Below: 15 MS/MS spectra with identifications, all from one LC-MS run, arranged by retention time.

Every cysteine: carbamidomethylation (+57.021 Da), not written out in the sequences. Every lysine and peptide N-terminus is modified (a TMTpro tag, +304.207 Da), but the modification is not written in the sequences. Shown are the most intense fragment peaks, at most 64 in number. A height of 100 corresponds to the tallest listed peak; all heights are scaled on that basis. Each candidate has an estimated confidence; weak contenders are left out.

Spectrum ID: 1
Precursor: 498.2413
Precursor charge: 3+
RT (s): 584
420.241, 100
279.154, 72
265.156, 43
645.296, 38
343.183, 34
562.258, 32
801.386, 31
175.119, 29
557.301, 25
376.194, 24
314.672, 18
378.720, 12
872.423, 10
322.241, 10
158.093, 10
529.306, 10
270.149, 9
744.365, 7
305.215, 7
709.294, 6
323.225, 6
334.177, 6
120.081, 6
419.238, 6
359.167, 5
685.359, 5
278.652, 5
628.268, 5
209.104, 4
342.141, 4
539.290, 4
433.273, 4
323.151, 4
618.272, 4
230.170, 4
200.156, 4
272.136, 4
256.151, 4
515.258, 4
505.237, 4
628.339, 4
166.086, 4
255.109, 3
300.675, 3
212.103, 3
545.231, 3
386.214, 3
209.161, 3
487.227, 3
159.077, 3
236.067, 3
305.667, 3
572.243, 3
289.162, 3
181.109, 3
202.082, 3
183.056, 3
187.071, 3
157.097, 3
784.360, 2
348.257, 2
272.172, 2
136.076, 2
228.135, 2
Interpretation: DHAGVM(+15.99)GESNR, high, 99%
Modifications: oxidation on M6
Molecular formula: C53[13C]7H98N18[15N]2O22S
Precursor mass error: -2.7 ppm
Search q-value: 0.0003
Source protein: Rap1 GTPase-GDP dissociation stimulator 1 (Rap1gds1, A0A0G2K1D2)
Species: Rattus norvegicus
Neutral mass: 1491.702 Da
Fragment ions: 157.097 GV internal | 158.093 y1-NH3 | 159.077 GE-CO internal | 175.119 y1 | 181.109 HA-CO internal | 187.071 GE internal | 202.082 SN internal | 209.104 HA internal | 228.135 AGV internal | 270.149 b2-H2O^2 | 272.136 y2-NH3 | 279.154 b2^2 | 289.162 y2 | 305.215 intact tag | 305.667 b3-H2O^2 | 314.672 b3^2 | 334.177 b4-H2O^2 | 343.183 b4^2 | 359.167 y3-NH3 | 376.194 y3 | 420.241 b1 | 487.227 y4-H2O | 505.237 y4 | 529.306 a2 | 539.290 b2-H2O | 545.231 y5-NH3 | 557.301 b2 | 562.258 y5 | 628.339 b3 | 645.296 y6-CH4SO | 685.359 b4 | 709.294 y6 | 744.365 y7-CH4SO | 801.386 y8-CH4SO | 872.423 y9-CH4SO

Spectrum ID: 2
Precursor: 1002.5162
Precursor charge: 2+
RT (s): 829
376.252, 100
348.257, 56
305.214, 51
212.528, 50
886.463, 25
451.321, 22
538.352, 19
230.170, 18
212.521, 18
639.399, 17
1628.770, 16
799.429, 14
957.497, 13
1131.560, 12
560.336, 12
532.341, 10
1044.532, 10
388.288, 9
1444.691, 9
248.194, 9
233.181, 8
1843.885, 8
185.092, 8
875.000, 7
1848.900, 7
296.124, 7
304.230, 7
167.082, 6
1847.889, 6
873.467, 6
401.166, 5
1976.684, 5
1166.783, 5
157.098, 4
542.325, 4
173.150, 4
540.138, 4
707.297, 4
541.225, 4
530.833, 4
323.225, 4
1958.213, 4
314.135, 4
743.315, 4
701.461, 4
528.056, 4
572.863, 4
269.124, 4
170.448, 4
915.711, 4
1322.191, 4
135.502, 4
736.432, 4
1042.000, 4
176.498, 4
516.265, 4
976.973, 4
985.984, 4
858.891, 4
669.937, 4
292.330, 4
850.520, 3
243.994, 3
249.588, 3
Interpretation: APSPSESSASCTSK, high, 99%
Modifications: only the fixed ones
Molecular formula: C70[13C]14H140N18[15N]4O31S
Precursor mass error: +2.6 ppm
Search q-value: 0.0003
Neutral mass: 2003.018 Da
Fragment ions: 157.098 PS-CO internal | 167.082 PS-H2O internal | 185.092 PS internal | 296.124 PSE-H2O internal | 305.214 intact tag | 314.135 PSE internal | 348.257 a1 | 376.252 b1 | 401.166 SPSE internal | 451.321 y1 | 532.341 a3 | 538.352 y2 | 542.325 b3-H2O | 560.336 b3 | 639.399 y3 | 799.429 y4 | 873.467 b6 | 886.463 y5 | 957.497 y6 | 1044.532 y7 | 1131.560 y8 | 1444.691 y11 | 1628.770 y13

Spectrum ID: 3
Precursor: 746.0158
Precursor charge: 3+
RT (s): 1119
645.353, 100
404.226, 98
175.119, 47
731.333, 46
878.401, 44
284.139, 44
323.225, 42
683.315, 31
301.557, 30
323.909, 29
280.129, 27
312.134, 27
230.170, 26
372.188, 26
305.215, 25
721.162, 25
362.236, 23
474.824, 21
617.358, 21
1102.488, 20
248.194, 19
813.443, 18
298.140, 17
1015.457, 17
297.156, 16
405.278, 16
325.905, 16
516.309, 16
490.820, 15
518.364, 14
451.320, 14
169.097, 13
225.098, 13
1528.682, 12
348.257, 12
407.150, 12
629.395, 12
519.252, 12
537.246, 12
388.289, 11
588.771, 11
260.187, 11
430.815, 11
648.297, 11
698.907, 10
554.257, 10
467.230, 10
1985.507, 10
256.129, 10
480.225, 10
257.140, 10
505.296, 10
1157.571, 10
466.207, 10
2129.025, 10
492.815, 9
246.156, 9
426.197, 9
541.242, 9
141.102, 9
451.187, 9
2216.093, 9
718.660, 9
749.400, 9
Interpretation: GPGEPAEQSHFM(+15.99)EDGTAR, high, 99%
Modifications: oxidation on M12
Molecular formula: C87[13C]7H143N25[15N]2O34S
Precursor mass error: +3.1 ppm
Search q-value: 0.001
Source protein: Caskin-1 (Caskin1, Q8VHK2)
Species: Rattus norvegicus
Neutral mass: 2235.026 Da
Fragment ions: 175.119 y1 | 246.156 y2 | 280.129 EPA-H2O internal | 298.140 EPA internal | 305.215 intact tag | 362.236 b1 | 404.226 y4 | 426.197 PAEQ internal | 516.309 b3 | 519.252 y5 | 617.358 a4 | 645.353 b4 | 648.297 y6 | 731.333 y7-CH4SO | 813.443 b6 | 878.401 y8-CH4SO | 1015.457 y9-CH4SO | 1102.488 y10-CH4SO | 1157.571 b9

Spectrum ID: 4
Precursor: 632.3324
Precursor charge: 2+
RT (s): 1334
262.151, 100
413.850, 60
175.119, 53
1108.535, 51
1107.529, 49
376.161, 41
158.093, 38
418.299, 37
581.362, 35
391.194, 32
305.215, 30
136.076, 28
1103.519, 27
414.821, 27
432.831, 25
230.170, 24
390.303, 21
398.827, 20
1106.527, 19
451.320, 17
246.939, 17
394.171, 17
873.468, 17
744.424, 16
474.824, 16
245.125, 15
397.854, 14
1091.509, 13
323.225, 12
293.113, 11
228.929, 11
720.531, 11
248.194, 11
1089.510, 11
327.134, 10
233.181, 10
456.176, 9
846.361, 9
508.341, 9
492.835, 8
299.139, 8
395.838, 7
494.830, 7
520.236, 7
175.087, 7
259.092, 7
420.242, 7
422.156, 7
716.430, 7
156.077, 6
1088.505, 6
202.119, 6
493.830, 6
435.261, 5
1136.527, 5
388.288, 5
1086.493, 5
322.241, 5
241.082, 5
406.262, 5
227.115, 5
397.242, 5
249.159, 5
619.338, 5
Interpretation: LYYEESR, high, 99%
Modifications: only the fixed ones
Molecular formula: C51[13C]7H87N11[15N]2O18
Precursor mass error: +2.8 ppm
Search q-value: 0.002
Neutral mass: 1262.650 Da
Fragment ions: 136.076 immonium Y | 158.093 y1-NH3 | 175.119 y1 | 245.125 y2-NH3 | 262.151 y2 | 305.215 intact tag | 390.303 a1 | 391.194 y3 | 418.299 b1 | 422.156 YEE internal | 456.176 YYE internal | 520.236 y4 | 581.362 b2 | 716.430 a3 | 744.424 b3 | 846.361 y6 | 873.468 b4

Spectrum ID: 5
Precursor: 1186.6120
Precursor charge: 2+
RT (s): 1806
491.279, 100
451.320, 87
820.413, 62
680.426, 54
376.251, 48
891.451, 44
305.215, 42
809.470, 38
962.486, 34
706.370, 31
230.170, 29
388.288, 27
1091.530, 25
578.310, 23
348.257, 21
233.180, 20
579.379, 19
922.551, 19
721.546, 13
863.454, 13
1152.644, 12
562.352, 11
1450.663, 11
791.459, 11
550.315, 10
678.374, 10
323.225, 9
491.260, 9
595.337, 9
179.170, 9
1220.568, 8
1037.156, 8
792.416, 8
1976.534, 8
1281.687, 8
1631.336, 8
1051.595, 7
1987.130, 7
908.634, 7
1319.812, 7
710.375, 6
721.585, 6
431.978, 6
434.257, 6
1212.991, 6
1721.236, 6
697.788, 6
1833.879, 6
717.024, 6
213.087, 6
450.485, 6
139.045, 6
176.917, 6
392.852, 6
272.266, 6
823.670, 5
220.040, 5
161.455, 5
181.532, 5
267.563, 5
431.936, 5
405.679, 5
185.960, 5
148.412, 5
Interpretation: ADSQNAAEETELETQK, high, 99%
Modifications: only the fixed ones
Molecular formula: C86[13C]14H164N22[15N]4O39
Precursor mass error: +4.0 ppm
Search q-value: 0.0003
Source protein: WD repeat-containing protein 44 (Wdr44, Q9R037)
Species: Rattus norvegicus
Neutral mass: 2371.209 Da
Fragment ions: 305.215 intact tag | 348.257 a1 | 376.251 b1 | 451.320 y1 | 491.279 b2 | 550.315 a3 | 562.352 y2-NH3 | 578.310 b3 | 579.379 y2 | 678.374 a4 | 680.426 y3 | 706.370 b4 | 791.459 y4-H2O | 792.416 a5 | 809.470 y4 | 820.413 b5 | 863.454 a6 | 891.451 b6 | 922.551 y5 | 962.486 b7 | 1051.595 y6 | 1091.530 b8 | 1152.644 y7 | 1220.568 b9 | 1281.687 y8 | 1450.663 b11

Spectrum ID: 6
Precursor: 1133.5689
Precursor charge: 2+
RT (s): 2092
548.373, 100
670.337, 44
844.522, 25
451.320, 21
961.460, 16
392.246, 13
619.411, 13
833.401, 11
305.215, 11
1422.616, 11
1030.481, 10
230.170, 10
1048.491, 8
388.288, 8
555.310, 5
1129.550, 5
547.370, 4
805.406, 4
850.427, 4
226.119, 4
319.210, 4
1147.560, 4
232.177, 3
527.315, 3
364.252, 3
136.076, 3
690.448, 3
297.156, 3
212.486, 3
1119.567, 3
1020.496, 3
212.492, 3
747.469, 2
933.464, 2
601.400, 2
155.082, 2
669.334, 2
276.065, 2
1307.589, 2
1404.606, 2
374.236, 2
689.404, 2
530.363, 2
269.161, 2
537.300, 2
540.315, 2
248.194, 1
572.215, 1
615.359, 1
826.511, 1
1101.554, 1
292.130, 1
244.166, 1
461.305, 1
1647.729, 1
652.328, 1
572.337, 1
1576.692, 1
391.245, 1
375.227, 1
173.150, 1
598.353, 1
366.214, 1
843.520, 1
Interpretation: SYDYQSVCDPGAAPK, high, 99%
Modifications: only the fixed ones
Molecular formula: C87[13C]14H154N20[15N]4O32S
Precursor mass error: -0.0 ppm
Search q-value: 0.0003
Source protein: Voltage-dependent calcium channel subunit alpha-2/delta-1 (Cacna2d1, P54290)
Species: Rattus norvegicus
Neutral mass: 2265.123 Da
Fragment ions: 136.076 immonium Y | 155.082 PG internal | 226.119 PGA internal | 276.065 CD internal | 292.130 YQ internal | 297.156 PGAA internal | 305.215 intact tag | 364.252 a1 | 392.246 b1 | 451.320 y1 | 527.315 a2 | 530.363 y2-H2O | 537.300 b2-H2O | 548.373 y2 | 555.310 b2 | 601.400 y3-H2O | 619.411 y3 | 652.328 b3-H2O | 670.337 b3 | 690.448 y4 | 747.469 y5 | 805.406 a4 | 833.401 b4 | 844.522 y6 | 933.464 a5 | 961.460 b5 | 1020.496 a6 | 1030.481 b6-H2O | 1048.491 b6 | 1119.567 a7 | 1129.550 b7-H2O | 1147.560 b7 | 1307.589 b8 | 1404.606 b9-H2O | 1422.616 b9 | 1576.692 b11 | 1647.729 b12

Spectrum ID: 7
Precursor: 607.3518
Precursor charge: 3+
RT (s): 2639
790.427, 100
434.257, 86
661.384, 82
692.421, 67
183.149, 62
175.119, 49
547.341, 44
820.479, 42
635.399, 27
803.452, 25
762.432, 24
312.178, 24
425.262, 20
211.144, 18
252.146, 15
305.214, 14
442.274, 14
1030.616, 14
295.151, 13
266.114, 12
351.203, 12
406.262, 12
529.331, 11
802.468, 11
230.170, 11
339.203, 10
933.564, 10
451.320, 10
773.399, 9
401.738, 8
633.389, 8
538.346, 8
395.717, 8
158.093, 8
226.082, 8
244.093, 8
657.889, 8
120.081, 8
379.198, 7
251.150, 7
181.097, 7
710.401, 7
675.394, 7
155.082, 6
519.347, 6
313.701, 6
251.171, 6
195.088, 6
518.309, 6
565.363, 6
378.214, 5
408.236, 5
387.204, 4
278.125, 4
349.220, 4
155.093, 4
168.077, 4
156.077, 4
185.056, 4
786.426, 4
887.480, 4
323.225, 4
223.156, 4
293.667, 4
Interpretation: ELNEPIQGPLLHR, high, 99%
Modifications: only the fixed ones
Molecular formula: C75[13C]7H135N21[15N]2O23
Precursor mass error: +3.2 ppm
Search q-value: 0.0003
Source protein: von Willebrand factor A domain-containing protein 5A (Vwa5al1, D4A1U8)
Species: Rattus norvegicus
Neutral mass: 1819.034 Da
Fragment ions: 155.082 GP internal | 158.093 y1-NH3 | 175.119 y1 | 183.149 PI-CO internal | 211.144 PI internal | 223.156 LH-CO internal | 226.082 NE-H2O internal | 244.093 NE internal | 251.150 LH internal | 295.151 y2-NH3 | 305.214 intact tag | 312.178 y2 | 339.203 PIQ internal | 406.262 a1 | 408.236 y3-NH3 | 425.262 y3 | 434.257 b1 | 519.347 a2 | 529.331 b2-H2O | 538.346 y4 | 547.341 b2 | 633.389 a3 | 635.399 y5 | 661.384 b3 | 675.394 y6-NH3 | 692.421 y6 | 762.432 a4 | 773.399 b4-NH3 | 790.427 b4 | 803.452 y7-NH3 | 820.479 y7 | 887.480 b5 | 933.564 y8 | 1030.616 y9

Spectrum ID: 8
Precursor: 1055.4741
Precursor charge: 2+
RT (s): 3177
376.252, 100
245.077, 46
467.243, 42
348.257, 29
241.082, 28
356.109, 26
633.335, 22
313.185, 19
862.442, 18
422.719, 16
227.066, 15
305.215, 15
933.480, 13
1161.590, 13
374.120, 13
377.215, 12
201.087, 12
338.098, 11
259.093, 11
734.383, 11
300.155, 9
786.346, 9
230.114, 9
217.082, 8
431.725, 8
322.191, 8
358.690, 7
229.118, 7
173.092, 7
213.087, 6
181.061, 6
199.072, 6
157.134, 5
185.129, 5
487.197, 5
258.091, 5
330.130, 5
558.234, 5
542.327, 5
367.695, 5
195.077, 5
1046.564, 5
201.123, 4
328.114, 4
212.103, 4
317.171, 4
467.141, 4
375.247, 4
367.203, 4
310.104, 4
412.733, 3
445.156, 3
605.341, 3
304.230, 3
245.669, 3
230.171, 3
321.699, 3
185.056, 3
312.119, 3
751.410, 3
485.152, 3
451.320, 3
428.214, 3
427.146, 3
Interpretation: APCTQALDLAEEDEED, fairly high, 90%
Modifications: only the fixed ones
Molecular formula: C80[13C]7H137N19[15N]2O37S
Precursor mass error: -2.1 ppm
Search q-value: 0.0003
Neutral mass: 2108.934 Da
Fragment ions: 245.077 y2-H2O | 300.155 ALD internal | 305.215 intact tag | 312.119 AEE-H2O internal | 313.185 QAL internal | 330.130 AEE internal | 348.257 a1 | 374.120 y3-H2O | 376.252 b1 | 428.214 QALD internal | 445.156 AEED internal | 487.197 PCTQ internal | 558.234 PCTQA internal | 605.341 a3 | 633.335 b3 | 734.383 b4 | 862.442 b5 | 933.480 b6 | 1046.564 b7 | 1161.590 b8

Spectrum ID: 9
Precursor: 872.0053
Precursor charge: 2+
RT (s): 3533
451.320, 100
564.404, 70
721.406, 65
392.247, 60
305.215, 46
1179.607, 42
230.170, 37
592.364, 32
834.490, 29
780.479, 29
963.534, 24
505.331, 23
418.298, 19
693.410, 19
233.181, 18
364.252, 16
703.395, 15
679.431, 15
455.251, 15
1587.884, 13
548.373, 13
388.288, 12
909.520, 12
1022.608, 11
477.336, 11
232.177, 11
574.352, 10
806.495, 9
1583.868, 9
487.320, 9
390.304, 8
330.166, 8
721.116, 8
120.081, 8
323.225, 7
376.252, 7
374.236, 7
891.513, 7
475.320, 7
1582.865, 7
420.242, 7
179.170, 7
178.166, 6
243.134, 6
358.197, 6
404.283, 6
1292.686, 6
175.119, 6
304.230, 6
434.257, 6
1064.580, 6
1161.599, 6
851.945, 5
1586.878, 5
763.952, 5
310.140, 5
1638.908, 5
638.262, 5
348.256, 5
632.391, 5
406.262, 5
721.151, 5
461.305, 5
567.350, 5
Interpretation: SLSELETDIK, high, 99%
Modifications: only the fixed ones
Molecular formula: C64[13C]14H133N13[15N]4O26
Precursor mass error: +0.1 ppm
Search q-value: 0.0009
Source protein: Magnesium transporter MRS2 homolog, mitochondrial (Mrs2, Q9ET09)
Species: Rattus norvegicus
Neutral mass: 1741.996 Da
Fragment ions: 243.134 EL internal | 305.215 intact tag | 330.166 LSE internal | 364.252 a1 | 392.247 b1 | 451.320 y1 | 477.336 a2 | 487.320 b2-H2O | 505.331 b2 | 564.404 y2 | 574.352 b3-H2O | 592.364 b3 | 679.431 y3 | 693.410 a4 | 703.395 b4-H2O | 721.406 b4 | 780.479 y4 | 806.495 a5 | 834.490 b5 | 891.513 y5-H2O | 909.520 y5 | 963.534 b6 | 1022.608 y6 | 1064.580 b7 | 1161.599 b8-H2O | 1179.607 b8 | 1292.686 b9

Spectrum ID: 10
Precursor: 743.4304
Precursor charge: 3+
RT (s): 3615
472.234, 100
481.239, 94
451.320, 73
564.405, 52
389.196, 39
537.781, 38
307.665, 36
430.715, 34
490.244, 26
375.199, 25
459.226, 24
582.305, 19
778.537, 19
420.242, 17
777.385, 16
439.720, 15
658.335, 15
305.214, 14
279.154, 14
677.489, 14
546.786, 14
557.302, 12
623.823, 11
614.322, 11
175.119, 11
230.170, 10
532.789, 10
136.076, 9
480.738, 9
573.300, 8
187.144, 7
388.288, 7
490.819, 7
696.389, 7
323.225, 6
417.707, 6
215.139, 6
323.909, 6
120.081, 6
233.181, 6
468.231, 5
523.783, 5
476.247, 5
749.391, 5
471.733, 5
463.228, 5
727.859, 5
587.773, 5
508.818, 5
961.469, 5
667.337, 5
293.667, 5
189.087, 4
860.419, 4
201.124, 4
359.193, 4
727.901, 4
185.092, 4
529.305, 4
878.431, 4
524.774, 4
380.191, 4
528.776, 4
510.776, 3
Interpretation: DHGYTTLATSVTLLK, high, 99%
Modifications: only the fixed ones
Molecular formula: C88[13C]14H168N20[15N]4O30
Precursor mass error: -0.7 ppm
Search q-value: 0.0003
Source protein: SWI/SNF-related matrix-associated actin-dependent regulator of chromatin subfamily B member 1 (Smarcb1, A0ABK0KYM1)
Species: Rattus norvegicus
Neutral mass: 2227.269 Da
Fragment ions: 136.076 immonium Y | 187.144 TL-CO internal | 189.087 TS internal | 201.124 VT internal | 215.139 TL internal | 279.154 b2^2 | 305.214 intact tag | 307.665 b3^2 | 359.193 ATSV internal | 380.191 b4-H2O^2 | 389.196 b4^2 | 420.242 b1 | 430.715 b5-H2O^2 | 439.720 b5^2 | 451.320 y1 | 481.239 b6-H2O^2 | 490.244 b6^2 | 529.305 a2 | 537.781 b7-H2O^2 | 546.786 b7^2 | 557.302 b2 | 564.405 y2 | 573.300 b8-H2O^2 | 582.305 b8^2 | 614.322 b3 | 623.823 b9-H2O^2 | 667.337 b10-H2O^2 | 677.489 y3 | 749.391 a4 | 777.385 b4 | 778.537 y4 | 860.419 b5-H2O | 878.431 b5 | 961.469 b6-H2O

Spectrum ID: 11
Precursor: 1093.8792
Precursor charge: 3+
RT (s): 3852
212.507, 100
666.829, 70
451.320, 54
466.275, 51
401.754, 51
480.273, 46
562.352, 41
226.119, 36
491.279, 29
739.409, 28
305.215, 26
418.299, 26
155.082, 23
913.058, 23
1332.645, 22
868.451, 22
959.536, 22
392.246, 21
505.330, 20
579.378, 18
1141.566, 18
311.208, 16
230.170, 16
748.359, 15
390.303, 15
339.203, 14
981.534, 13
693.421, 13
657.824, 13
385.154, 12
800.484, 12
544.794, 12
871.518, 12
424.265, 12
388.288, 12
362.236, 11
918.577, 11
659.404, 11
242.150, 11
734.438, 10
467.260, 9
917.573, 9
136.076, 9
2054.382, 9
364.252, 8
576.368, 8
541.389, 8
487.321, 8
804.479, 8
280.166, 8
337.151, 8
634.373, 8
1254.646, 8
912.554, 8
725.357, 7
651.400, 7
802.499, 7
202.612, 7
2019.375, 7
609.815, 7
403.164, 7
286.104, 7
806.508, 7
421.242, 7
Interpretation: LSEM(+15.99)LEEEDYPGAIQLCLECQK, fairly high, 90%
Modifications: oxidation on M4
Molecular formula: C128[13C]14H229N29[15N]4O48S3
Precursor mass error: +4.6 ppm
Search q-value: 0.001
Source protein: Syndetin (Vps50, F1LSG8)
Species: Rattus norvegicus
Neutral mass: 3278.616 Da
Fragment ions: 136.076 immonium Y | 226.119 PGA internal | 242.150 GAI internal | 305.215 intact tag | 339.203 PGAI internal | 385.154 CLE-H2O internal | 390.303 a1 | 403.164 CLE internal | 418.299 b1 | 451.320 y1 | 467.260 PGAIQ internal | 487.321 b2-H2O | 505.330 b2 | 562.352 y2-NH3 | 579.378 y2 | 634.373 b3 | 739.409 y3 | 868.451 y4 | 959.536 b6-CH4SO | 981.534 y5 | 1141.566 y6 | 1254.646 y7 | 1332.645 b9-CH4SO

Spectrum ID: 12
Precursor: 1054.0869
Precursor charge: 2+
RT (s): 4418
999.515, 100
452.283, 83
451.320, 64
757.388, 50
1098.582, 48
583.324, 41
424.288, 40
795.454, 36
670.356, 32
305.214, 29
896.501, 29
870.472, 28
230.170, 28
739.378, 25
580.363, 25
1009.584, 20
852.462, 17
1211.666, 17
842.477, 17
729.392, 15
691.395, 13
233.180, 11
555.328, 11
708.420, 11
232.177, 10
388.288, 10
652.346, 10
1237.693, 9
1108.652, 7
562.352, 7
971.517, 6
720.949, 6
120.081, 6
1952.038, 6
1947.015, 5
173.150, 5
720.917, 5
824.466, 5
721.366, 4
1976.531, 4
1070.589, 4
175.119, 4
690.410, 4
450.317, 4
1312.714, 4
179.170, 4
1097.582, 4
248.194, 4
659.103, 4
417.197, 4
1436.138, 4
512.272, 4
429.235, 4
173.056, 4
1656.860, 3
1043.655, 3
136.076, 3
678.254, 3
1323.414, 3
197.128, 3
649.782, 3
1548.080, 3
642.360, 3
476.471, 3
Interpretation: FMSSIEVITSQEK, high, 99%
Modifications: only the fixed ones
Molecular formula: C81[13C]14H157N17[15N]4O29S
Precursor mass error: +3.1 ppm
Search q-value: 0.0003
Source protein: Sodium/calcium exchanger 1 (Slc8a1, Q01728)
Species: Rattus norvegicus
Neutral mass: 2106.159 Da
Fragment ions: 120.081 immonium F | 305.214 intact tag | 417.197 SSIE internal | 424.288 a1 | 429.235 SIEV internal | 451.320 y1 | 452.283 b1 | 555.328 a2 | 562.352 y2-H2O | 580.363 y2 | 583.324 b2 | 642.360 a3 | 652.346 b3-H2O | 670.356 b3 | 690.410 y3-H2O | 691.395 y3-NH3 | 708.420 y3 | 729.392 a4 | 739.378 b4-H2O | 757.388 b4 | 795.454 y4 | 842.477 a5 | 852.462 b5-H2O | 870.472 b5 | 896.501 y5 | 971.517 a6 | 999.515 b6 | 1009.584 y6 | 1070.589 a7 | 1098.582 b7 | 1108.652 y7 | 1211.666 b8 | 1237.693 y8 | 1312.714 b9 | 1656.860 b12

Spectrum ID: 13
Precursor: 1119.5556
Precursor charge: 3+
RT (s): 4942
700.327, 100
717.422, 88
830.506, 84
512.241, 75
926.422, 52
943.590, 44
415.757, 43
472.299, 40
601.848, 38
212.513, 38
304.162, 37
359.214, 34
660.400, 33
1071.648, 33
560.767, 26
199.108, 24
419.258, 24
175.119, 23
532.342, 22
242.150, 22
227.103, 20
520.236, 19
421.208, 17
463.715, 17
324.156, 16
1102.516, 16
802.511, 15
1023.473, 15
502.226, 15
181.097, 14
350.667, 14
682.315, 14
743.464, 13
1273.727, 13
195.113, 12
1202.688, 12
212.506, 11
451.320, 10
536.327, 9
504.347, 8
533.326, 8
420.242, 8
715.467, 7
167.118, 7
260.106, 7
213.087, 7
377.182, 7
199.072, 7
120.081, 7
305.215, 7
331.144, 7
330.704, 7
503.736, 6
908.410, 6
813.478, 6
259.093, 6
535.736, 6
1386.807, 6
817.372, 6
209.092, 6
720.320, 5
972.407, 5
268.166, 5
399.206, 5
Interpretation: NLQGLLQMAITAGSEEPDPPPEPM(+15.99)SEER, fairly high, 90%
Modifications: oxidation on M24
Molecular formula: C136[13C]7H231N35[15N]2O51S2
Precursor mass error: +6.3 ppm
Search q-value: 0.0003
Source protein: Hsp70-binding protein 1 (Hspbp1, Q6IMX7)
Species: Rattus norvegicus
Neutral mass: 3355.645 Da
Fragment ions: 175.119 y1 | 304.162 y2 | 305.215 intact tag | 324.156 PPE internal | 331.144 QMA internal | 419.258 b1 | 421.208 PPPE internal | 502.226 y4-H2O | 504.347 a2 | 520.236 y4 | 532.342 b2 | 660.400 b3 | 700.327 y6-CH4SO | 717.422 b4 | 802.511 a5 | 813.478 b5-NH3 | 830.506 b5 | 926.422 y8-CH4SO | 943.590 b6 | 972.407 y8-H2O | 1023.473 y9-CH4SO | 1071.648 b7 | 1202.688 b8 | 1273.727 b9 | 1386.807 b10

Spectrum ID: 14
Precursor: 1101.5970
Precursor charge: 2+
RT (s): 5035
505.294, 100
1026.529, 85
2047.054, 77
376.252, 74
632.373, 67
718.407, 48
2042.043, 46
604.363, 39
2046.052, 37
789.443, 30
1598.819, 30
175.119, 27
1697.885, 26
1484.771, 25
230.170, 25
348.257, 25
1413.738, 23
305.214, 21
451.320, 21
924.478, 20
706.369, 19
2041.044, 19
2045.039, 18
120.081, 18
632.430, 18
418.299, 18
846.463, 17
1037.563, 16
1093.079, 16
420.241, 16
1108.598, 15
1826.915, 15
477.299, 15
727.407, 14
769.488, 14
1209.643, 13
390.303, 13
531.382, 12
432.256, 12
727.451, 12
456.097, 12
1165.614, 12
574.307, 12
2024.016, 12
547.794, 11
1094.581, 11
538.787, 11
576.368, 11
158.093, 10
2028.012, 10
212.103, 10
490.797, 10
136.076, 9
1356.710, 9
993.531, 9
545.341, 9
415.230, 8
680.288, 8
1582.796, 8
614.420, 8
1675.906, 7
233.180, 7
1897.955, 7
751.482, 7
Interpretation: AEVNAGFTAIYESIGSLR, fairly high, 90%
Modifications: only the fixed ones
Molecular formula: C92[13C]7H157N23[15N]2O31
Precursor mass error: +6.4 ppm
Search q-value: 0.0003
Source protein: Protein FAM81A (Fam81a, D4A7T8)
Species: Rattus norvegicus
Neutral mass: 2201.179 Da
Fragment ions: 120.081 immonium F | 136.076 immonium Y | 158.093 y1-NH3 | 175.119 y1 | 305.214 intact tag | 348.257 a1 | 376.252 b1 | 415.230 y4-NH3 | 432.256 y4 | 477.299 a2 | 505.294 b2 | 545.341 y5 | 576.368 a3 | 604.363 b3 | 632.373 y6 | 718.407 b4 | 789.443 b5 | 846.463 b6 | 924.478 y8 | 993.531 b7 | 1037.563 y9 | 1093.079 precursor-NH3^2 | 1094.581 b8 | 1108.598 y10 | 1165.614 b9 | 1209.643 y11 | 1356.710 y12 | 1413.738 y13 | 1484.771 y14 | 1598.819 y15 | 1697.885 y16 | 1826.915 y17 | 1897.955 b16-NH3

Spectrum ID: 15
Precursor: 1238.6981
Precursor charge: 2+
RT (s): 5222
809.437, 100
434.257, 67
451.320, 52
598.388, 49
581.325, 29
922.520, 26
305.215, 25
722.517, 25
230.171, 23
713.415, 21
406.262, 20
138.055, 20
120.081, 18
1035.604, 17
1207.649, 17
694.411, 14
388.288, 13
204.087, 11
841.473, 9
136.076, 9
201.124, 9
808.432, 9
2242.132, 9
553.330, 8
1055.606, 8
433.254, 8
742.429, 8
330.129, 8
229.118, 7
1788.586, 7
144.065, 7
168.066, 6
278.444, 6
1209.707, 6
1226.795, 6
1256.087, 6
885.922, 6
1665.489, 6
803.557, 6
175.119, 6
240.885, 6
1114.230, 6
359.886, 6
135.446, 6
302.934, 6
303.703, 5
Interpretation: EFLDLLGDTITLQDFK, high, 99%
Modifications: only the fixed ones
Molecular formula: C102[13C]14H184N20[15N]4O34
Precursor mass error: +2.4 ppm
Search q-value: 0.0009
Neutral mass: 2475.382 Da
Fragment ions: 120.081 immonium F | 201.124 LD-CO internal | 229.118 LD internal | 305.215 intact tag | 406.262 a1 | 434.257 b1 | 451.320 y1 | 553.330 a2 | 581.325 b2 | 598.388 y2 | 694.411 b3 | 713.415 y3 | 809.437 b4 | 841.473 y4 | 922.520 b5 | 1035.604 b6 | 1055.606 y6 | 1207.649 b8

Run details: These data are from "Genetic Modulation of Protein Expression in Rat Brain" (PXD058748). Species: Rattus norvegicus. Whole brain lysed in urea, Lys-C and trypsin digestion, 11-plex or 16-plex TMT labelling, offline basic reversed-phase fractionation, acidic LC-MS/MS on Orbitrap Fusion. Sample details: material: whole brain. Protease for the digest: trypsin. Spectra were acquired by HCD fragmentation; the instrument was Orbitrap Fusion.